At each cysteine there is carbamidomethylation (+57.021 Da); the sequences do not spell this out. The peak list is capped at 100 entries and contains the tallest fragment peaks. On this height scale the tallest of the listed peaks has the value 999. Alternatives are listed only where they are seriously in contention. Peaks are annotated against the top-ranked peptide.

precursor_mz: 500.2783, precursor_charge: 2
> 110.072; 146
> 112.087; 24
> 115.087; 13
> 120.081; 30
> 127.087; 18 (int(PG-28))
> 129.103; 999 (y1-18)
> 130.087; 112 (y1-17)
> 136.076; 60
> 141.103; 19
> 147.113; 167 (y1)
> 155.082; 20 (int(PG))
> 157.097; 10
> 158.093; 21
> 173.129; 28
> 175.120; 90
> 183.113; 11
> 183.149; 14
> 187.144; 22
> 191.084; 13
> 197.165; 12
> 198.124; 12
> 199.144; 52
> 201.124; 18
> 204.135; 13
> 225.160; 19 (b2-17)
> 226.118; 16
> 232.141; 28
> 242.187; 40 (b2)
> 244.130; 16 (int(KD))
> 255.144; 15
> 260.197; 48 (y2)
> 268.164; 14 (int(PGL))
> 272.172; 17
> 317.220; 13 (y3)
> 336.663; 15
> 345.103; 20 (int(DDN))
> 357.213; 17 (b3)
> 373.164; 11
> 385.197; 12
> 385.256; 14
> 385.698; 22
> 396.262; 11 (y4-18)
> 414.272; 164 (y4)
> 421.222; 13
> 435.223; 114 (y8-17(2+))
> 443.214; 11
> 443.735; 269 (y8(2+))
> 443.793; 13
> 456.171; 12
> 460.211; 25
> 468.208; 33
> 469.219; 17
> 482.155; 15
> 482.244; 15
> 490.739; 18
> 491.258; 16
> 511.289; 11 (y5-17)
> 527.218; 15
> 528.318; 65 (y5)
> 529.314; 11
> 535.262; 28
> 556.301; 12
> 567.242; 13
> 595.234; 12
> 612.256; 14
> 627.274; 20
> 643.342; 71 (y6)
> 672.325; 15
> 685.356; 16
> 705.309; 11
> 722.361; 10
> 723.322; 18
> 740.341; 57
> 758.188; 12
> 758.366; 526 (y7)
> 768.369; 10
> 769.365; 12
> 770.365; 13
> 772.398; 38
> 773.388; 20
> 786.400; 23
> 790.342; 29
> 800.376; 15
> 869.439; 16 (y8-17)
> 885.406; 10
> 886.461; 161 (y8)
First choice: IKDDNPGLK
Match probability: 99%
Modifications: none
Monoisotopic mass: 998.5397 Da
Precursor mass error: +2.4 ppm
Bonds covered: 8 of 8
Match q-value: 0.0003
From protein: HMG box domain-containing protein (A0A8R2ANY9)
Protein positions: 23-31
Species: Bombyx mori
Measured neutral mass: 998.542 Da

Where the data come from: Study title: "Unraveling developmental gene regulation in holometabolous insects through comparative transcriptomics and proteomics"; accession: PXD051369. Organism of origin: Bombyx mori. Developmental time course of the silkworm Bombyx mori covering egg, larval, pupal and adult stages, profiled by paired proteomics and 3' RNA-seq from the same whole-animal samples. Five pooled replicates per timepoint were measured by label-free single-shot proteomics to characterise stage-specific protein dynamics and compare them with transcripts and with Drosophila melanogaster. Conditions of this sample: material: whole animal; time: pupa, day 3 post-pupation; stage: pupa. Protease: trypsin. Instrument: Orbitrap Exploris 480, HCD.